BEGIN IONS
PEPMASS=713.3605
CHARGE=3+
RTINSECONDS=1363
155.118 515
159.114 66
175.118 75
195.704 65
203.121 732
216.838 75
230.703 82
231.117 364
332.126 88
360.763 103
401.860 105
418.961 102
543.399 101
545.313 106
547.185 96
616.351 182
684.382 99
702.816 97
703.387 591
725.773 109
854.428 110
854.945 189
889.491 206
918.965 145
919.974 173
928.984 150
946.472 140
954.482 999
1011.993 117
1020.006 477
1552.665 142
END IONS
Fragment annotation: 175.118 y1; 545.313 y4; 616.351 y5; 703.387 y6; 889.491 y8; 854.428 y14++; 918.965 y15++; 954.482 y16++; 1020.006 y17++; 231.117 b2; 203.121 a2; 332.126 int MAE
Suggested sequence: VMAEIREQYESVSAKNQR
Posterior probability: 99%
PTMs: none; Elemental formula: C89H148N28O31S; Theoretical neutral mass: 2137.0586 Da; Mass error: +0.5 ppm; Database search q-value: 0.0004; Measured neutral mass: 2137.060 Da

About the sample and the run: The biological source of the sample is Salmo salar. Skin mucus soluble protein (20 µg in PBS, pH 8 with ammonium bicarbonate) digested with trypsin overnight; nanoLC (Ultimate 3000) coupled to Q Exactive LC-MS/MS; MaxQuant label-free (MaxLFQ) quantification against salmon proteome. The sample: material: skin mucus; time: 7 weeks of feeding. Enzymatic digestion was performed using trypsin. The instrument was Q Exactive, and the fragmentation method was HCD.